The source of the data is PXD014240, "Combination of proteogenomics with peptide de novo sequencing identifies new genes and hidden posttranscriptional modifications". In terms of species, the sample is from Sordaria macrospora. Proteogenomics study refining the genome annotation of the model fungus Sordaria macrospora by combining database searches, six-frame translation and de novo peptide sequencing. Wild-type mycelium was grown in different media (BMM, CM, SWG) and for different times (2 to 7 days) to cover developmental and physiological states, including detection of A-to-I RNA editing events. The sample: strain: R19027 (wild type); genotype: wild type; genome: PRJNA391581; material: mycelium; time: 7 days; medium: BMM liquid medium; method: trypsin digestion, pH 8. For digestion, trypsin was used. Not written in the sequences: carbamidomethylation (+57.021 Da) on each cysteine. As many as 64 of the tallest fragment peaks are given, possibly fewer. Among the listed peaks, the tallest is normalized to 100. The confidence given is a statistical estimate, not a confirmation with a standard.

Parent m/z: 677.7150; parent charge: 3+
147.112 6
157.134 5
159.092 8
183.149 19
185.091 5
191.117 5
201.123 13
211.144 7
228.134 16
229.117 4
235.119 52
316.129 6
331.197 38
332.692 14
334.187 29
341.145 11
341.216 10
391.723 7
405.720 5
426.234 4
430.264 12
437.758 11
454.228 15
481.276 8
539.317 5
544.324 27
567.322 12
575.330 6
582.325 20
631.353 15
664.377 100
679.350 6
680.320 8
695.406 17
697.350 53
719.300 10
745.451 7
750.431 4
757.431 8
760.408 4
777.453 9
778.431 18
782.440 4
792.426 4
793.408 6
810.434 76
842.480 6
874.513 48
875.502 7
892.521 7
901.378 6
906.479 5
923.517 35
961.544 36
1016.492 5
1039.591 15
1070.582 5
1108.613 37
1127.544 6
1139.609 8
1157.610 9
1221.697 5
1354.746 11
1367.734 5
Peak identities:
- y1+, 147.112
- y3+, 331.197
- y4+, 430.264
- y5+, 567.322
- y6+, 664.377
- y6++, 332.692
- y7+, 777.453
- y8+, 874.513
- y8++, 437.758
- y9+, 961.544
- y9++, 481.276
- y10+, 1108.613
- y11+, 1221.697
- b2+, 229.117
- b6+, 697.350
- b7+, 810.434
- b7++, 405.720
- b8+, 923.517
- b9+, 1070.582
- b10+, 1157.610
- b6-NH3+, 680.320
- b7-H2O+, 792.426
- b7-NH3+, 793.408
- b8-NH3+, 906.479
- b10-H2O+, 1139.609
- a2+, 201.123
- a7+, 782.440
- internal PI-CO, 183.149
- internal SP, 185.091
- internal PI, 211.144
- internal NI, 228.134
- internal PH, 235.119
- internal PHV, 334.187
- internal PEN, 341.145
- internal NIL, 341.216
- internal PENI, 454.228
- internal PIPHV, 544.324
What it could be:
#1 DIKPENILFSPIPHVPSK (0.99)
PTMs: none | Molecular formula: C95H151N23O26 | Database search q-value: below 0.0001 | Species: Sordaria macrospora | Order taken from the database: D1-I2, K3-N6, P16-S17